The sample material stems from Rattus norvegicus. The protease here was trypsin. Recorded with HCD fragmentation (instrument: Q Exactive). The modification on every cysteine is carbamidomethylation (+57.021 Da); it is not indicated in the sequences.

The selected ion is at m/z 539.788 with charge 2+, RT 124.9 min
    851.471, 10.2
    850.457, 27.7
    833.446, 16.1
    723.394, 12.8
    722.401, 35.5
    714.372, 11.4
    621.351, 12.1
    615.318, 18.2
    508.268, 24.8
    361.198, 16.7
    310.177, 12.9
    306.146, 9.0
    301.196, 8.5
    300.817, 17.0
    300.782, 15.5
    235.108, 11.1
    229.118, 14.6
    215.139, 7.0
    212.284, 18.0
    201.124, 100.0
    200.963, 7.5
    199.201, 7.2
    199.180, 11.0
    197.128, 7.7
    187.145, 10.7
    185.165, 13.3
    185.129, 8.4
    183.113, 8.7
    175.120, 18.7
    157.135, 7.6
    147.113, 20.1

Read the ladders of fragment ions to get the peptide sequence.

The precursor ion (m/z 539.788, charge 2+) has a neutral mass of 1077.561 Da.

y ions: C-terminus first, starting mass water plus a proton (19.018):
y1 175.120: +156.102 = R
y2 361.198: +186.078 = W
y3 508.268: +147.070 = F
y4 621.351: +113.083 = L/I
y5 722.401: +101.050 = T
y6 850.457: +128.056 = Q
Delta mass, final y ion to intact peptide (MH+): 228.11 = a gap that fits D + L/I, or E + V, or M + P (order open)

Together the steps give [228.11]QTLFWR, with each open stretch written as its mass. L = Leu or Ile.

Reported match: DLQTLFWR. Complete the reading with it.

DL accounts for the 228.11 gap (calc. 228.111).
Peptide mass: 1077.561 Da (calculated).

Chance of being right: 0.99
Peak assignments: 175.12 y1 | 361.20 y2 | 508.27 y3 | 621.35 y4 | 722.40 y5 | 850.46 y6 | 229.12 b2 | 201.12 a2 | 187.15 int(TL-CO) | 197.13 int(TL-H2O) | 215.14 int(TL)